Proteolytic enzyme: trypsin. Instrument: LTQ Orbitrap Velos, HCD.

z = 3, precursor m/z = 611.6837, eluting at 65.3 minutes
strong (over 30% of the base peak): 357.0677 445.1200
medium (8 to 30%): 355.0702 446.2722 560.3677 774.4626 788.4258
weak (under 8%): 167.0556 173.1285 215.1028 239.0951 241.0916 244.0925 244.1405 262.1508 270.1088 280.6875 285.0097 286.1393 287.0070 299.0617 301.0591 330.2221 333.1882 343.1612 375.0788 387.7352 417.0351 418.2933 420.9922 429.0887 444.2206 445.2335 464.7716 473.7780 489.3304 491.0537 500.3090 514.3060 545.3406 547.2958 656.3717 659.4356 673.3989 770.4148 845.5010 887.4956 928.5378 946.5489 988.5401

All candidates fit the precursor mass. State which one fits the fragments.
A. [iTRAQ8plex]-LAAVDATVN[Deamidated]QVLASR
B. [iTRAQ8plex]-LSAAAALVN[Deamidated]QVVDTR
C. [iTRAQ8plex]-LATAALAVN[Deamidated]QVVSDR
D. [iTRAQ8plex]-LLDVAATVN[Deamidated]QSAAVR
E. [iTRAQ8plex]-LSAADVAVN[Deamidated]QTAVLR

Candidate A: [iTRAQ8plex]-LAAVDATVN[Deamidated]QVLASR.

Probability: 98%
Ions assigned: 560.3677 b3 | 788.4258 y7 | 446.2722 y4 | 774.4626 b5 | 928.5378 b7-H2O | 489.3304 b2 | 659.4356 b4 | 418.2933 b1 | 333.1882 y3 | 673.3989 y6 | 545.3406 y5 | 845.5010 b6 | 244.1405 y2-H2O | 887.4956 y8 | 946.5489 b7 | 988.5401 y9 | 656.3717 y6-NH3 | 343.1612 internal VN[Deamidated]Q | 286.1393 internal AVD | 770.4148 y7-H2O | 262.1508 y2